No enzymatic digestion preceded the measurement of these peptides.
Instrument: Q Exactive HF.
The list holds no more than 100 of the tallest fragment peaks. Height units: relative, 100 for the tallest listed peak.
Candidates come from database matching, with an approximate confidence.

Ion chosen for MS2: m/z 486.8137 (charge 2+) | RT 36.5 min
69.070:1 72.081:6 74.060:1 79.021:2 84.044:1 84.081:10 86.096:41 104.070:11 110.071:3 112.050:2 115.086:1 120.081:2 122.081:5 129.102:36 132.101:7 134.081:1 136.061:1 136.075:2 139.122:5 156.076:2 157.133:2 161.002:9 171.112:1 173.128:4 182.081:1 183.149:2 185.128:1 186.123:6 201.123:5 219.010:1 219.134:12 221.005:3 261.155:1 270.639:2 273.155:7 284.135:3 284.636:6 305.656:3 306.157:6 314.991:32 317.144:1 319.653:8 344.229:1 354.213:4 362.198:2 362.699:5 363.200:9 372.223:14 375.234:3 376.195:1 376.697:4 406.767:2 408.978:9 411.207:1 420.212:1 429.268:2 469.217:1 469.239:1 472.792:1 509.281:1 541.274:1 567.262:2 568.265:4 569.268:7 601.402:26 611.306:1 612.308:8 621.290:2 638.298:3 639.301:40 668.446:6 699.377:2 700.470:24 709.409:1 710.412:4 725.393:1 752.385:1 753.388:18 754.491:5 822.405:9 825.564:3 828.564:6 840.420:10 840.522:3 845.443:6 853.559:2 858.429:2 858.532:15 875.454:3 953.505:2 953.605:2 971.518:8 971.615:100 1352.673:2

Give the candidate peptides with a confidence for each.
1. SGKVILRVT: 0.99

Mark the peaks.
72.081 imm V | 74.060 imm T | 84.081 imm K-NH3 | 86.096 imm L/I | 201.123 y2-H2O | 219.134 y2 | 273.155 b3 | 344.229 a4 | 354.213 b4-H2O | 372.223 b4 | 375.234 y3 | 601.402 y5 | 700.470 y6 | 754.491 b7 | 825.564 a8 | 828.564 y7 | 853.559 b8

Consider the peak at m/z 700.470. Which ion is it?
The ion observed at m/z 700.470 is y6. It represents the last 6 residues (VILRVT), charge 1+.